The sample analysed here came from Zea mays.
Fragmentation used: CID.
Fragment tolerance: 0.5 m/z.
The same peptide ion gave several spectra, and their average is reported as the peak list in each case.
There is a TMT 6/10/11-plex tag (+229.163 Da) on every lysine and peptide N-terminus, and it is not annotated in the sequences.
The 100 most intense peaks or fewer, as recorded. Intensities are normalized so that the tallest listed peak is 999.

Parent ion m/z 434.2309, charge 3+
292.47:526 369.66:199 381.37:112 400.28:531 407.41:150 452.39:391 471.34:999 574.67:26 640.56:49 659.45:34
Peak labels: 381.37 y3-H2O, 407.41 b6-H2O^2
Peptide call: AGWGVMASHR (prob. 60%)